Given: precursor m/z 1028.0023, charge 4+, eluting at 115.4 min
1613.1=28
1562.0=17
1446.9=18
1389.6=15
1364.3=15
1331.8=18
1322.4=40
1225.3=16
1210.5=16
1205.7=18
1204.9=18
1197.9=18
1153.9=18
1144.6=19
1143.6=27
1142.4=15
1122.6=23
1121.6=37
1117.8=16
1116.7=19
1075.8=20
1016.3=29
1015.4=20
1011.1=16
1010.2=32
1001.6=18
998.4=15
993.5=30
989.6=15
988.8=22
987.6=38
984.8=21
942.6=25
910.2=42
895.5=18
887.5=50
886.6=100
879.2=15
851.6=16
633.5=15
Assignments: {"633.5": "y5", "851.6": "b16++", "886.6": "y8", "887.5": "y8 isotope", "987.6": "y9", "988.8": "y9 isotope", "1116.7": "y10", "1117.8": "y10 isotope", "1121.6": "b11", "1122.6": "b11 isotope", "1204.9": "y22++", "1331.8": "b13", "1389.6": "y25++", "1562.0": "b29++"}
Possible identities:
  VIILSDGHATNPLNQQAQESSTDETSQQETPGVIEMIK (prob. 60%)

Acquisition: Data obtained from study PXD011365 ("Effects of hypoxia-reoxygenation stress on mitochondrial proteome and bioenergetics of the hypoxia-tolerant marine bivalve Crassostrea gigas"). Source species: Magallana gigas. Protein cleavage by trypsin. Dissociation method: CID. Fragment m/z values are accurate only to about 0.5.